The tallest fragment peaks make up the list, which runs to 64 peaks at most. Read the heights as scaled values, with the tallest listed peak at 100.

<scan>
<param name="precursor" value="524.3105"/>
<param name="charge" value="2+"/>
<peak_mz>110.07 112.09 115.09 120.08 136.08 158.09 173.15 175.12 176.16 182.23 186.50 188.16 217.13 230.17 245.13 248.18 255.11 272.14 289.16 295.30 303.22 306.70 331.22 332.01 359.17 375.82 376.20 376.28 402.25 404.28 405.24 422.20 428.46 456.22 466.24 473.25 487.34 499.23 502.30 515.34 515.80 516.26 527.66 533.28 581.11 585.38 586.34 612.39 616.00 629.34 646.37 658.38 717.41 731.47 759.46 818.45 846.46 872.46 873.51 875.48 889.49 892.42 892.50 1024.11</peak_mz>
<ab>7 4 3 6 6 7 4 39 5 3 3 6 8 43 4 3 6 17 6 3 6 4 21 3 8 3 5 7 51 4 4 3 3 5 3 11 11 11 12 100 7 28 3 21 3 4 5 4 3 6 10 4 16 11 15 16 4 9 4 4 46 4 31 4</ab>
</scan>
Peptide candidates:
* [TMT6plex]-TALPFNR, 0.99
Modifications: a TMT 6/10/11-plex tag on the N-terminus
Chemical formula: C45[13C]4H79N12[15N]O12
Error: -1.1 ppm
Source protein: LIM domain 7 (LMO7, A0A8C0QLF0)
Protein positions: 251-257
Taxon: Canis lupus
Stretches of unproven order: none
Marked peaks:
ion	m/z
R-NH3 immonium	112.09
F immonium	120.08
y1-NH3+	158.09
y1+	175.12
int. PF-CO	217.13
whole tag	230.17
int. PF	245.13
y2-NH3+	272.14
y2+	289.16
a1+	303.22
b1+	331.22
int. PFN	359.17
b2+	402.25
a3+	487.34
b3+	515.34
precursor-NH3++	515.80
y4-NH3+	516.26
y4+	533.28
b4+	612.39
y5-NH3+	629.34
y5+	646.37
y6+	717.41
a5+	731.47
b5+	759.46
b6+	873.51

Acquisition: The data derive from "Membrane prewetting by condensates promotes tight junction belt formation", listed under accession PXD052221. Sample source (organism): Canis lupus familiaris. Conditions of this sample: strain: MDCK-II. The enzyme used for digestion was trypsin. Measurements were performed with Orbitrap Fusion Lumos as the instrument.